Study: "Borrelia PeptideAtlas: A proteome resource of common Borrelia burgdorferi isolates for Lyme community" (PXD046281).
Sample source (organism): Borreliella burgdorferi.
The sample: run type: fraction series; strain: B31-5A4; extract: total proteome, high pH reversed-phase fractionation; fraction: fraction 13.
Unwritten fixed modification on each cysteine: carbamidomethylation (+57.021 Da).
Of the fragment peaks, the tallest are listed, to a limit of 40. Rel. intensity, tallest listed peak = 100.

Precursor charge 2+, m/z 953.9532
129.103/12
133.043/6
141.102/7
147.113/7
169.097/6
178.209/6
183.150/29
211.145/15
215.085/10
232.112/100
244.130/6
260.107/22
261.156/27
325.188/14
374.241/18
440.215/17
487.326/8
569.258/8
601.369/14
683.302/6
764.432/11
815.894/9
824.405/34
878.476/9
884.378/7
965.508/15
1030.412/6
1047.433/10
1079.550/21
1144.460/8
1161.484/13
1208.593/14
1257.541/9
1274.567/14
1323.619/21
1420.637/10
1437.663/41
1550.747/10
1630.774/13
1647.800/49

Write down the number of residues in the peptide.
16 residues long.

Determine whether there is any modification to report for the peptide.
None to report.

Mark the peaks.
129.103 [y1-H2O] | 133.043 [a1] | 147.113 [y1] | 183.150 [int PL-CO] | 211.145 [int PL] | 232.112 [a2] | 244.130 [y2-NH3] | 260.107 [b2] | 261.156 [y2] | 325.188 [int PLN] | 374.241 [y3] | 440.215 [int PLND] | 487.326 [y4] | 569.258 [int PLNDE] | 601.369 [y5] | 683.302 [int PLNDEN] | 764.432 [y6] | 815.894 [y14-NH3^2] | 824.405 [y14^2] | 878.476 [y7] | 965.508 [y8] | 1079.550 [y9] | 1208.593 [y10] | 1323.619 [y11] | 1420.637 [y12-NH3] | 1437.663 [y12] | 1550.747 [y13] | 1630.774 [y14-NH3] | 1647.800 [y14]

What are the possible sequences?
- CVPLNDENSNYNLLNK 0.99